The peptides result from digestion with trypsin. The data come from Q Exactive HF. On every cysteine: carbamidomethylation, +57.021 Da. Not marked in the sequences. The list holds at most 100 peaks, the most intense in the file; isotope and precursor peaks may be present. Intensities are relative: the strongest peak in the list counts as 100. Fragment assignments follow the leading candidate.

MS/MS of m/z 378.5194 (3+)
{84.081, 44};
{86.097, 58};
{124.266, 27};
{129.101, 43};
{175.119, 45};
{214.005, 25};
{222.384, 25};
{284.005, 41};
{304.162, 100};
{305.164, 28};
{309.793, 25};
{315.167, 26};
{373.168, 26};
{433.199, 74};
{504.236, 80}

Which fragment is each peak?
* 175.119 = y1
* 304.162 = y2
* 315.167 = b3
* 84.081 = imm K-NH3
* 86.097 = imm L/I
* 305.164 = y2 iso1

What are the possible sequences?
GEKDLSAEER
Certainty: 0.99
Could also be: none in contention

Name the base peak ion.
Peak m/z 304.162 -> y2: the last 2 residues (ER), charge 1+.